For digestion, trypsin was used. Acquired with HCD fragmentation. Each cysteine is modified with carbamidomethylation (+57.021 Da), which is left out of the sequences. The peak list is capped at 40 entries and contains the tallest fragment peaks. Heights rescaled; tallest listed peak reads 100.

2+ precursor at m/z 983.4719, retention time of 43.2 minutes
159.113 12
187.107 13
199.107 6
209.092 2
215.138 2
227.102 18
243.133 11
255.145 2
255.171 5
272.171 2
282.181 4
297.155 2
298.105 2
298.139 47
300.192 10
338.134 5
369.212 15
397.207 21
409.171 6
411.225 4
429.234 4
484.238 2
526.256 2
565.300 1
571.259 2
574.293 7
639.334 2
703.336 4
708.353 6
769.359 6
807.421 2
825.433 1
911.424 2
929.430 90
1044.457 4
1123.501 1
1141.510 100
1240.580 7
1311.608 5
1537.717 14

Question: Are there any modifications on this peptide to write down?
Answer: Yes. Mods: deamidation on Q6.

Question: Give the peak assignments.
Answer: 272.171 y(2)+ +PR, 574.293 y(6)+, 703.336 y(7)+ +E, 929.430 y(9)+ +PE, 1044.457 y(10)+ +D, 1141.510 y(11)+ +P, 571.259 y(11)++, 1240.580 y(12)+ +V, 1311.608 y(13)+ +A, 1537.717 y(15)+ +PQ(deam), 769.359 y(15)++, 187.107 b(2)+ +SV, 300.192 b(3)+ +L, 429.234 b(4)+ +E, 825.433 b(8)+, 255.145 y(2)-NH3+, 911.424 y(9)-H2O+, 1123.501 y(11)-H2O+, 282.181 b(3)-H2O+, 411.225 b(4)-H2O+, 708.353 b(7)-H2O+, 807.421 b(8)-H2O+, 159.113 a(2)+, 199.107 internal EP-CO, 209.092 internal EP-H2O, 215.138 internal LE-CO, 227.102 internal EP, 243.133 internal LE, 298.139 internal PQ(deam)A, 397.207 internal PQ(deam)AV

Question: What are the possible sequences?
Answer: SVLEPQ(deam)AVPDPEEGSSAPR (secure)

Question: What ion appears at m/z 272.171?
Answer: The ion at m/z 272.171 is y(2)+, corresponding to the last 2 residues (PR), charge 1+.

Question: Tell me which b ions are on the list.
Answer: b2, b3, b4 and b8.

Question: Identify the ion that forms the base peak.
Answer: m/z 1141.510 represents y(11)+, namely the last 11 residues (PDPEEGSSAPR), charge 1+.